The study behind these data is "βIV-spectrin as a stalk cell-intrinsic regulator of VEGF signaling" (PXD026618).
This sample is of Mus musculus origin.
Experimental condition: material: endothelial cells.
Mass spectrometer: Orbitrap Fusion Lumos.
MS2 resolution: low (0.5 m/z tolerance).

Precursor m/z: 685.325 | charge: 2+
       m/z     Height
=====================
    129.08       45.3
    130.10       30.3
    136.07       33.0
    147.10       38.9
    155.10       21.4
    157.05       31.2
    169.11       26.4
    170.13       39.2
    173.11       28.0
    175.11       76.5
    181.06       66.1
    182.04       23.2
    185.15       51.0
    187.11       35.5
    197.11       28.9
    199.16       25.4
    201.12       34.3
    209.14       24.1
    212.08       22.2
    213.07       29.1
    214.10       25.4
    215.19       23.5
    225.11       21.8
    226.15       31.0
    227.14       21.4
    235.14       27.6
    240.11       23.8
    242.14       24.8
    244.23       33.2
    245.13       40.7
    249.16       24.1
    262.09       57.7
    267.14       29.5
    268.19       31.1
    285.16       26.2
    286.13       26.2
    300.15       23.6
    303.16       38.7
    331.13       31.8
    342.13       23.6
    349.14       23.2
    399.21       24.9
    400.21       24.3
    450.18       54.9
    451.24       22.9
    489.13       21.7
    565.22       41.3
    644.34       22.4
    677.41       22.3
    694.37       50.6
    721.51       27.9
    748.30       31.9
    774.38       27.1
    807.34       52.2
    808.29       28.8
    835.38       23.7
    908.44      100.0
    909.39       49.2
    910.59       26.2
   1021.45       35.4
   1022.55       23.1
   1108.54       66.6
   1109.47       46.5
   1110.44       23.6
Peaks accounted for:
175.11  y1 +R
303.16  y2 +Q
450.18  y3 +F
565.22  y4 +D
694.37  y5 +E
807.34  y6 +L
908.44  y7 +T
1021.45  y8 +L
1108.54  y9 +S
262.09  b2 +NM(+15.99)
349.14  b3 +S
157.05  y1-18
285.16  y2-18
286.13  y2-17
245.13  b2-17
331.13  b3-18
451.24  y3 iso1
808.29  y6 iso1
909.39  y7 iso1
1022.55  y8 iso1
1109.47  y9 iso1
Ranking: {"NM(+15.99)SLTLEDFQR": "99%"}
Modified residues: oxidation on M2; Calculated monoisotopic mass: 1368.6344 Da; Matched intensity: 43%; Observed mass: 1368.635 Da